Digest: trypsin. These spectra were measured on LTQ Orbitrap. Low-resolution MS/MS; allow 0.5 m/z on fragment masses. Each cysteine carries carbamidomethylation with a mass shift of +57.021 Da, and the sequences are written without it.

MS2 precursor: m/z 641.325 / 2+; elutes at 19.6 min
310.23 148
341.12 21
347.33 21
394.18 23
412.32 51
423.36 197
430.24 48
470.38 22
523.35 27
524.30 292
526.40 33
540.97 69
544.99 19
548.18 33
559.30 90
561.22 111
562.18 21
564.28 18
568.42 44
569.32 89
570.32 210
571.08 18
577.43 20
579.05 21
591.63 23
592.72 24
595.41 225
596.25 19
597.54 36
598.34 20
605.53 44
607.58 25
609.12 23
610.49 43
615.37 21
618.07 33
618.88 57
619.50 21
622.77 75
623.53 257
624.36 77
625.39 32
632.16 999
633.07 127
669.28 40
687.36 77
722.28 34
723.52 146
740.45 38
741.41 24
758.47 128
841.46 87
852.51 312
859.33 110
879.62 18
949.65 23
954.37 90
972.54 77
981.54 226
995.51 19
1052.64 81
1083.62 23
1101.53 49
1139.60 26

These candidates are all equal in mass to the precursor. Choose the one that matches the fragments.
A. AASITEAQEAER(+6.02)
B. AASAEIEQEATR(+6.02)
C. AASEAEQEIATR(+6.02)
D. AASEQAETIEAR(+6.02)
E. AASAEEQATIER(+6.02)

E (AASAEEQATIER(+6.02)). b and y ions matched to peaks: 9 for A, 10 for B, 12 for C, 8 for D and 19 for E.

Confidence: 99%
Annotated peaks: 632.16 (p-18^2), 852.51 (y7), 524.30 (y4), 981.54 (y8), 595.41 (y5), 570.32 (y10^2), 423.36 (y3), 310.23 (y2), 723.52 (y6), 758.47 (b8), 859.33 (b9), 559.30 (b6), 841.46 (b9-18), 1052.64 (y9), 972.54 (b10), 687.36 (b7), 412.32 (b5-18), 1101.53 (b11), 430.24 (b5), 669.28 (b7-18), 740.45 (b8-18), 1139.60 (y10), 1083.62 (b11-18), 577.43 (y5-18), 596.25 (y5+i)